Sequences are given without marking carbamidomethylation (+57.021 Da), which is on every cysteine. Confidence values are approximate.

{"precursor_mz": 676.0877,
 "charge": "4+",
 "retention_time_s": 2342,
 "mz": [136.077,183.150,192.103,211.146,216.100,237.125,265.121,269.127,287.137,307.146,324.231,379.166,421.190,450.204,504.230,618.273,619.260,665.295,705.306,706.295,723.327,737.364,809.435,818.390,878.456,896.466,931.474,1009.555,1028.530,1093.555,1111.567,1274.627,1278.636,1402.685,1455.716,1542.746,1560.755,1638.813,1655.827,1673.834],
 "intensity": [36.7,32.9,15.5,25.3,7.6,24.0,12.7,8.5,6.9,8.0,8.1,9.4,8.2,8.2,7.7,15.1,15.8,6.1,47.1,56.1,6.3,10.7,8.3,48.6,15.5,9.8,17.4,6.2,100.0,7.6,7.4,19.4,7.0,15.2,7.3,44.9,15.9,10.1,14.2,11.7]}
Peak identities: y2 +CK 307.146, y3 +N 421.190, y4 +T[Dehydrated] 504.230, y5 +N 618.273, y6 +S 705.306, y7 +L 818.390, y8 +L 931.474, y9 +P 1028.530, b2 +YT 265.121, b3 +N 379.166, b4 +A 450.204, b6 +NT 665.295, b11 1274.627, b12 +Q 1402.685, b13 2+ +A 737.364, b14 +S 1560.755, b15 +L 1673.834, b13-H2O 1455.716, b14-H2O 1542.746, b15-H2O 1655.827, a2 237.125, LP-CO internal 183.150, LP internal 211.146, TN internal 216.100, TNA-H2O internal 269.127, TNA internal 287.137, LPL internal 324.231, immonium Y 136.077
Matches:
* YTNANTPDRLQQASLPLLSNT[Dehydrated]NCK (0.85)
Modified residues: dehydration on T21
Formula: C114H185N35O39S
Calculated mass: 2700.3290 Da
Precursor error: -2.7 ppm
Order not shown by the fragments: Y1-T2, N5-T6, P7-Q11, C23-K24

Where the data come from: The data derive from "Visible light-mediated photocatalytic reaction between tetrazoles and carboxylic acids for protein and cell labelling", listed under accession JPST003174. Peptides were generated by digestion with trypsin. How were the ions fragmented? By HCD.